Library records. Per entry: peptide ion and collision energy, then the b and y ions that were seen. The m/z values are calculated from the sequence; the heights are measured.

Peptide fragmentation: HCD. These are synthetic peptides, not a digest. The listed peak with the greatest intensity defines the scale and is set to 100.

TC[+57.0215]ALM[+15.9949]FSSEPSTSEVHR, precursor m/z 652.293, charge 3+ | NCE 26
-----
175.1190|3 <y1>
262.0856|28 <b2>
312.1779|7 <y2>
333.1227|20 <b3>
364.6879|4 <y6++>
411.2463|1 <y3>
446.2068|8 <b4>
456.7303|100 <y8++>
540.2889|3 <y4>
564.7676|3 <y10++>
593.2422|17 <b5>
608.2836|13 <y11++>
627.3209|13 <y5>
681.8179|17 <y12++>
728.3686|30 <y6>
740.3106|8 <b6>
755.3356|27 <y13++>
811.8776|25 <y14++>
815.4006|20 <y7>
827.3427|7 <b7>
847.3961|66 <y15++>
912.4534|93 <y8>
914.3746|3 <b8>
1041.4960|4 <y9>
1043.4172|11 <b9>
1128.5280|8 <y10>
1215.5601|3 <y11>
-----

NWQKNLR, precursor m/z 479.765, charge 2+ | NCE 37
-----
175.1190|22 <y1>
288.2030|10 <y2>
301.1295|12 <b2>
329.7034|2 <y5++>
402.2459|32 <y3>
422.7430|16 <y6++>
429.1881|4 <b3>
530.3409|64 <y4>
658.3995|100 <y5>
844.4788|8 <y6>
-----

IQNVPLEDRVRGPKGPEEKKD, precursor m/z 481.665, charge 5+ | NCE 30
-----
134.0448|2 <y1>
242.1499|11 <b2>
262.1397|12 <y2>
356.1928|3 <b3>
373.1900|3 <y6++>
390.2347|4 <y3>
401.7007|3 <y7++>
455.2613|5 <b4>
499.2828|3 <y13+++>
519.2773|2 <y4>
533.2880|7 <b9++>
537.6251|3 <y14+++>
580.6393|2 <y15+++>
618.3340|5 <y16+++>
648.3199|1 <y5>
650.6849|100 <y17+++>
672.3605|3 <b18+++>
683.7078|8 <y18+++>
721.7220|2 <y19+++>
-----

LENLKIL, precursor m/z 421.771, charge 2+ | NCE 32
-----
132.1019|65 <y1>
243.1339|95 <b2>
245.1860|18 <y2>
356.2236|52 <b6++>
357.1768|100 <b3>
373.2809|62 <y3>
470.2609|19 <b4>
486.3650|16 <y4>
598.3559|63 <b5>
600.4079|47 <y5>
711.4399|43 <b6>
729.4505|46 <y6>
-----

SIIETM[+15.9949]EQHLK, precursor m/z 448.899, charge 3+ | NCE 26
-----
147.1128|12 <y1>
201.1234|38 <b2>
260.1969|10 <y2>
314.2074|2 <b3>
397.2558|8 <y3>
401.1998|5 <y6++>
451.7237|44 <y7++>
516.2449|25 <y8++>
525.3143|7 <y4>
572.7870|100 <y9++>
629.3290|2 <y10++>
654.3569|12 <y5>
801.3923|8 <y6>
902.4400|40 <y7>
1031.4827|10 <y8>
-----

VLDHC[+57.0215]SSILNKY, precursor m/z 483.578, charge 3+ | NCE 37
-----
182.0812|28 <y1>
213.1598|15 <b2>
233.1264|3 <b4++>
269.1552|4 <y4++>
310.1761|100 <y2>
313.1418|1 <b5++>
424.2191|50 <y3>
465.2456|20 <b4>
537.3031|39 <y4>
561.2740|9 <y9++>
618.7875|4 <y10++>
625.2762|19 <b5>
650.3872|7 <y5>
675.3295|4 <y11++>
712.3083|15 <b6>
737.4192|4 <y6>
799.3403|23 <b7>
824.4512|7 <y7>
912.4244|3 <b8>
984.4819|9 <y8>
-----

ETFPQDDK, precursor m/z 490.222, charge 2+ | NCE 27
-----
147.1128|2 <y1>
231.0975|8 <b2>
262.1397|9 <y2>
301.6426|48 <y5++>
375.1768|17 <y6++>
377.1667|9 <y3>
378.1660|2 <b3>
505.2253|8 <y4>
602.2780|100 <y5>
603.2773|21 <b5>
749.3464|20 <y6>
850.3941|2 <y7>
-----

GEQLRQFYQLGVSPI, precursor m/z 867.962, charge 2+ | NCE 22
-----
229.1547|100 <y2>
316.1867|70 <y3>
415.2551|1 <y4>
472.2766|7 <y5>
575.7856|4 <b9++>
584.3151|3 <b5>
585.3607|8 <y6>
632.3276|5 <b10++>
660.8384|17 <b11++>
710.3726|13 <b12++>
712.3737|2 <b6>
713.4192|4 <y7>
753.8886|23 <b13++>
802.4150|2 <b14++>
859.4421|11 <b7>
876.4825|2 <y8>
1022.5054|6 <b8>
1150.5640|9 <b9>
1263.6481|11 <b10>
1320.6696|4 <b11>
1419.7379|25 <b12>
1506.7699|23 <b13>
-----

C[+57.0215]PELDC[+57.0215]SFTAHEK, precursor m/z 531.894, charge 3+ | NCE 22
-----
147.1128|22 <y1>
207.1108|8 <y3++>
242.6293|3 <y4++>
258.0907|6 <b2>
276.1554|17 <y2>
293.1532|19 <y5++>
366.6874|19 <y6++>
387.1333|11 <b3>
410.2034|17 <y7++>
413.2143|14 <y3>
484.2514|33 <y4>
490.2187|42 <y8++>
500.2173|8 <b4>
547.7322|42 <y9++>
585.2991|100 <y5>
604.2742|28 <y10++>
615.2443|33 <b5>
668.7955|44 <y11++>
717.3219|56 <y12++>
724.2845|11 <b12++>
732.3675|67 <y6>
775.2750|11 <b6>
819.3995|22 <y7>
979.4302|3 <y8>
-----

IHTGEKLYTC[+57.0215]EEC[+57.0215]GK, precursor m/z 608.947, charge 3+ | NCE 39
-----
147.1128|41 <y1>
204.1343|45 <y2>
251.1503|100 <b2>
333.6821|5 <b6++>
352.1979|8 <b3>
364.1649|89 <y3>
493.2075|30 <y4>
538.2620|9 <b5>
622.2501|27 <y5>
644.2890|4 <y10++>
666.3569|4 <b6>
737.3210|8 <y12++>
782.2808|36 <y6>
787.8449|3 <y13++>
883.3284|43 <y7>
1046.3917|29 <y8>
1159.4758|12 <y9>
1287.5708|3 <y10>
-----

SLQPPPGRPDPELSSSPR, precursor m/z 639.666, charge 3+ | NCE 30
-----
201.1234|10 <b2>
329.1819|6 <b3>
523.2749|1 <b10++>
533.2678|2 <y5>
646.3519|2 <y6>
697.8548|12 <y13++>
746.3812|20 <y14++>
794.9075|100 <y15++>
858.9368|3 <y16++>
872.4472|16 <y8>
-----

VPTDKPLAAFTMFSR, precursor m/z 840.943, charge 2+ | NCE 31
-----
175.1190|3 <y1>
197.1284|11 <b2>
262.1510|1 <y2>
298.1761|6 <b3>
409.2194|2 <y3>
413.2031|17 <b4>
540.2599|2 <y4>
541.2980|27 <b5>
570.7972|4 <y10++>
634.8446|13 <y11++>
638.3508|1 <b6>
641.3076|3 <y5>
692.3581|4 <y12++>
742.8820|4 <y13++>
751.4349|2 <b7>
788.3760|7 <y6>
791.4083|43 <y14++>
822.4720|3 <b8>
859.4131|11 <y7>
893.5091|1 <b9>
930.4502|9 <y8>
1043.5343|6 <y9>
1140.5870|100 <y10>
1268.6820|7 <y11>
1383.7090|4 <y12>
1484.7566|7 <y13>
-----